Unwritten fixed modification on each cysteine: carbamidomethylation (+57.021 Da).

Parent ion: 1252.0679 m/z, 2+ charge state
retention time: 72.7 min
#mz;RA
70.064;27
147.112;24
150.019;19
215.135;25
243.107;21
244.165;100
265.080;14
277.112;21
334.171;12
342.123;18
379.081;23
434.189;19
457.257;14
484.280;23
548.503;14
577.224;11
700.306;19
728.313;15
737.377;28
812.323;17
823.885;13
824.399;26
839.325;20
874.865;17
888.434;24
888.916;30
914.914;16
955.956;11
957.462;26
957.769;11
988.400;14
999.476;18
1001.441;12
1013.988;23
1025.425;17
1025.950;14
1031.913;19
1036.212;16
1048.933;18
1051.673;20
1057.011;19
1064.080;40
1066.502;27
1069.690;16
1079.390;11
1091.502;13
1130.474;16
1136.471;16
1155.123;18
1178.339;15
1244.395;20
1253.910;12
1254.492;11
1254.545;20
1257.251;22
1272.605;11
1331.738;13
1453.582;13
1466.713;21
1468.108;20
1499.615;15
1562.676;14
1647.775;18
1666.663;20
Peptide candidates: {"(pyro)-QETLSGEEMDKGYTLTCVAYPK": "very likely, 90%"}
Formula: C108H167N25O39S2 | Theoretical neutral mass: 2502.1294 Da | Precursor error: -3.3 ppm | Intensity explained: 23% | Source protein: (2Fe-2S)-binding protein (fdx, I3R5R2) | Location: 162-183 | Organism: Haloferax mediterranei | Order taken from the database: Q1-T3, L4-E7, D10-K11, G12-T16, C17-Y20
Fragment annotation: y1 (147.11); y2 (244.17); y6 (737.38); y11 (1272.61); y14 2+ (823.89); y15 2+ (888.43); b3 (342.12); b7 (728.31); b9 (988.40); b20 2+ (1130.47); imm P (70.06)

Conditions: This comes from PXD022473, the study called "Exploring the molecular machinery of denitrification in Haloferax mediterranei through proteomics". The analysed material came from Haloferax mediterranei ATCC 33500. Proteolysis was carried out with trypsin. These are CID spectra.